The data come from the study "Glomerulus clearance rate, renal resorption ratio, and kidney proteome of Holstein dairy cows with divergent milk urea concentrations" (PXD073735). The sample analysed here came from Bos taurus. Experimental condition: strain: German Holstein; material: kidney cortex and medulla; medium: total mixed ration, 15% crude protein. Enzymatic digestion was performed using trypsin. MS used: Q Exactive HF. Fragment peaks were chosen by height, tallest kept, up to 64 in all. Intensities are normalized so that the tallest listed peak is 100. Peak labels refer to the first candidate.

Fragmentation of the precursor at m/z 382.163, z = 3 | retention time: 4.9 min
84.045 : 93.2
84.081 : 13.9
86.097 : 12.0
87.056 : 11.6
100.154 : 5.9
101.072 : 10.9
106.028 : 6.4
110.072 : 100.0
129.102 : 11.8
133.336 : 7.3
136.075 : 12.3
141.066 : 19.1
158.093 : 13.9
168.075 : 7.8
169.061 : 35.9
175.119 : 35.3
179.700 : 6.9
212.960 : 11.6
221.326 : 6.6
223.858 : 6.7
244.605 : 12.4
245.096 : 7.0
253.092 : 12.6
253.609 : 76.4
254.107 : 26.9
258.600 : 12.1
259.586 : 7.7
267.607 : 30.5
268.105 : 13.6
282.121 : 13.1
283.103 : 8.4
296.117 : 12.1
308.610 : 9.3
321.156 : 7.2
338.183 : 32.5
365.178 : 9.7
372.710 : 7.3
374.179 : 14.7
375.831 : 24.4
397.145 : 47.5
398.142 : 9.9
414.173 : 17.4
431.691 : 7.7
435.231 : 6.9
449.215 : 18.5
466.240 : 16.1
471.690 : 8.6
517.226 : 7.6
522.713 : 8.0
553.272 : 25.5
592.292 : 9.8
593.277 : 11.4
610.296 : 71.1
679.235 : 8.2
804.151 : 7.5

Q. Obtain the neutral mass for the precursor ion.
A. The value is 1143.467 Da, the product of (m/z − 1.00728) and 3.

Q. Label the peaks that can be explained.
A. 175.119 (y_1), 338.183 (y_2), 466.240 (y_3), 553.272 (y_4), 610.296 (y_5), 374.179 (y_6++), 431.691 (y_7++), 517.226 (y_9++), 169.061 (b_2), 283.103 (b_3), 158.093 (y_1-NH3), 321.156 (y_2-NH3), 449.215 (y_3-NH3), 365.178 (y_6-H2O++), 259.586 (b_5-NH3++), 84.045 (a_1), 141.066 (a_2), 253.092 (int(DH)), 282.121 (int(HGS)), 397.145 (int(DHGS)), 87.056 (imm N), 101.072 (imm Q), 110.072 (imm H), 136.075 (imm Y)

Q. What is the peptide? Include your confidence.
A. [Gln->pyro-Glu]-QGNDHGSQYR
ID confidence: 99%

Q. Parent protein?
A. Mitochondrial peptide methionine sulfoxide reductase (MSRA, P54149), residues 147 to 156.